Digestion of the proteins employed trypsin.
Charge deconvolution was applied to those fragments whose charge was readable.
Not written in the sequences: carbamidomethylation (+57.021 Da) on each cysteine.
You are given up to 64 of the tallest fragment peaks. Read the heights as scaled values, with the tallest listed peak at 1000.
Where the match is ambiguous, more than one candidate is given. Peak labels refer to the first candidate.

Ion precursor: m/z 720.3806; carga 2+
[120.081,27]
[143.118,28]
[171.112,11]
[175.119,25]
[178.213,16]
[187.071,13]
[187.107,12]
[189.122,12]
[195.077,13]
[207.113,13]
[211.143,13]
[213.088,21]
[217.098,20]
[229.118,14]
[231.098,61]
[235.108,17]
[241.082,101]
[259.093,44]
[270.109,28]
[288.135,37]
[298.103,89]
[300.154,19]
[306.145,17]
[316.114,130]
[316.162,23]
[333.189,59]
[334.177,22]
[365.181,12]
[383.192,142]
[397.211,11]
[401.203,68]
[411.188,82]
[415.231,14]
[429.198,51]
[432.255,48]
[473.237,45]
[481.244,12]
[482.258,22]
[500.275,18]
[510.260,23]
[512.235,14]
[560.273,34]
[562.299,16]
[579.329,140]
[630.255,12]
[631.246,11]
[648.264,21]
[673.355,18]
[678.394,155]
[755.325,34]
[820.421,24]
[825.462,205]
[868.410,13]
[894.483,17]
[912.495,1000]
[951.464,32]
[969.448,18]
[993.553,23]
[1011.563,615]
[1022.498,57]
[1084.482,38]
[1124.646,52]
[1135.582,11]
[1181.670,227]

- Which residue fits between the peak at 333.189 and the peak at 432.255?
  A difference of 99.066 is observed; it matches valine (V), residue mass 99.068.

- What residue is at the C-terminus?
  R (arginine).

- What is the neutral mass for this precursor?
  M = (m/z − 1.00728) × 2 = 1438.747 Da.

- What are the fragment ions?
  {"175.119": "y1 +R", "333.189": "y3 +GT", "432.255": "y4 +V", "579.329": "y5 +F", "678.394": "y6 +V", "825.462": "y7 +F", "912.495": "y8 +S", "1011.563": "y9 +V", "1124.646": "y10 +L", "1181.670": "y11 +G", "259.093": "b2 +EE", "316.114": "b3 +G", "429.198": "b4 +L", "316.162": "y3-NH3", "415.231": "y4-NH3", "562.299": "y5-NH3", "894.483": "y8-H2O", "993.553": "y9-H2O", "241.082": "b2-H2O", "298.103": "b3-H2O", "411.188": "b4-H2O", "510.260": "b5-H2O", "231.098": "a2", "401.203": "a4", "143.118": "GL-CO internal", "171.112": "GL internal", "187.071": "EG internal", "187.107": "VS internal", "207.113": "SF-CO internal", "217.098": "SF-H2O internal", "235.108": "SF internal", "300.154": "EGL internal", "334.177": "VSF internal", "481.244": "SFVF internal", "120.081": "immonium F"}

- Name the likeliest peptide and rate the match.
  EEGLVSFVFVGTR
Probability correct: 99%

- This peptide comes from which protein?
  Fragile X mental retardation syndrome-related protein 1 (LOC113496729, A0A7E5VU29, Trichoplusia ni), residues 333 to 345.